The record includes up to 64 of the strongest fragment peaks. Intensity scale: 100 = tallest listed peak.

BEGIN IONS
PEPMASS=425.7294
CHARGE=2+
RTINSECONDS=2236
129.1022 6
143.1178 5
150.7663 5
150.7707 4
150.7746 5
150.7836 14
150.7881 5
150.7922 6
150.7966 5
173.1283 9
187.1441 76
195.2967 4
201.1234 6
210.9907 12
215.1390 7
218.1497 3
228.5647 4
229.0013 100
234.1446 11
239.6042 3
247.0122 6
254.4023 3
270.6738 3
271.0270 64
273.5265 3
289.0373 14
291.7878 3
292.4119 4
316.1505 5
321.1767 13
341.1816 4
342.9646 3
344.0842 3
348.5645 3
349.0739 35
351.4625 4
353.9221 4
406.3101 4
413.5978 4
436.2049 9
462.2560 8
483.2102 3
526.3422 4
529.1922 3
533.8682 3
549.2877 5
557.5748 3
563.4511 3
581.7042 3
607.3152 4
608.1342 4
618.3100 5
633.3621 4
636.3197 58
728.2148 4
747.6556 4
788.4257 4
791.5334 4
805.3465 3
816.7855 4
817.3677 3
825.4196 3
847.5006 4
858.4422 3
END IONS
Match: TLSLDSSK (prob. 99%)
Monoisotopic mass: 849.4444 Da
Share of listed intensity explained: 31%
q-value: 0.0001
Species: Chlamydomonas reinhardtii
Observed mass: 849.444 Da
Stretches of unproven order: T1-L2, S7-K8
Marked peaks: 234.1446 y2+ | 321.1767 y3+ | 436.2049 y4+ | 549.2877 y5+ | 636.3197 y6+ | 215.1390 b2+ | 129.1022 y1-H2O+ | 618.3100 y6-H2O+ | 187.1441 a2+ | 316.1505 internal SLD

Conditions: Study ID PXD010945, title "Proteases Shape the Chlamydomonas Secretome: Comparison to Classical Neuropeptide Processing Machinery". In terms of species, the sample is from Chlamydomonas reinhardtii. Sample conditions: material: soluble secretome of mating gametes; extract: SDS-PAGE gel slice, tryptic digest. enzyme=trypsin. Mass spectrometer: Orbitrap Fusion.